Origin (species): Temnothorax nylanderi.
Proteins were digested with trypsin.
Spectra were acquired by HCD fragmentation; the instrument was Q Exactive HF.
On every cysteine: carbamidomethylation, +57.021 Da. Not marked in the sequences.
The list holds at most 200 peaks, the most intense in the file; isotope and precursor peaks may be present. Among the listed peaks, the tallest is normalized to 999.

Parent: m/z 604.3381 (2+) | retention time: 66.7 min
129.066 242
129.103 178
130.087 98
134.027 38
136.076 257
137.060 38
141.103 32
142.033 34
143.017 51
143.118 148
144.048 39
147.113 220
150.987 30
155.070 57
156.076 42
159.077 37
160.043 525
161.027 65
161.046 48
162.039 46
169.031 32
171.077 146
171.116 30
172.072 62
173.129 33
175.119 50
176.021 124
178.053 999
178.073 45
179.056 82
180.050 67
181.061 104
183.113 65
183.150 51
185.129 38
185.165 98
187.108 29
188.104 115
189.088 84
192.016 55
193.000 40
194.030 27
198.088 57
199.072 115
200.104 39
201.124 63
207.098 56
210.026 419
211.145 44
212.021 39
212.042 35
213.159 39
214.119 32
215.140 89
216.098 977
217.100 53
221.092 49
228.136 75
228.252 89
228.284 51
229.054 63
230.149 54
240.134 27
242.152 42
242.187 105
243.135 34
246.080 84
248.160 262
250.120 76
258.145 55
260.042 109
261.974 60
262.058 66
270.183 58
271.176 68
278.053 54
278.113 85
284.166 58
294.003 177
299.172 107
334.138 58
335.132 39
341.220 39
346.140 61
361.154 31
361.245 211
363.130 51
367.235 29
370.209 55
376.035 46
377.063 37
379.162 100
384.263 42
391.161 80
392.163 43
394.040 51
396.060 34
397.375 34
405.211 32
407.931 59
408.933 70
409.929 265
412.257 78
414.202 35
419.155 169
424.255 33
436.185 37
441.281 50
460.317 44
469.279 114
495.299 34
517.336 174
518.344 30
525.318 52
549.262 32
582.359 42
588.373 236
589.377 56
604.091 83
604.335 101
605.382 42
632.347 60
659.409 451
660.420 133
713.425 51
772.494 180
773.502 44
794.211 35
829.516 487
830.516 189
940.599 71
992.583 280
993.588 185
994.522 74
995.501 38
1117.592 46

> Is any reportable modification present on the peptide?
No, none to report.

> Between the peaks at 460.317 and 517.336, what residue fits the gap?
The residue mass of glycine (G) is 57.021, which matches the gap of 57.019.

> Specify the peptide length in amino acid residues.
12 residues long.

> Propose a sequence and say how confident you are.
TNYGLAAGVITK
Reliability: confident

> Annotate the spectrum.
129.103 = y1-H2O+ | 130.087 = y1-NH3+ | 136.076 = imm(Y) | 147.113 = y1+ | 188.104 = a2+ | 198.088 = b2-H2O+ | 199.072 = b2-NH3+ | 200.104 = internal AAG | 216.098 = b2+ | 217.100 = b2+ iso1 | 228.136 = internal AGV | 230.149 = y2-H2O+ | 242.152 = internal GLA | 248.160 = y2+ | 270.183 = internal GVI | 299.172 = internal AAGV | 341.220 = internal AGVI | 361.154 = b3-H2O+ | 361.245 = y3+ | 379.162 = b3+ | 405.211 = internal YGLA | 419.155 = b4-NH3+ | 436.185 = b4+ | 460.317 = y4+ | 517.336 = y5+ | 518.344 = y5+ iso1 | 549.262 = b5+ | 588.373 = y6+ | 589.377 = y6+ iso1 | 604.335 = precursor++ | 659.409 = y7+ | 772.494 = y8+ | 773.502 = y8+ iso1 | 829.516 = y9+ | 830.516 = y9+ iso1 | 992.583 = y10+ | 993.588 = y10+ iso1

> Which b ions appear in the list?
b2, b3, b4 and b5.

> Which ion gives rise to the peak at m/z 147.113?
m/z 147.113 corresponds to y1+, i.e. the last residue (K), charge 1+.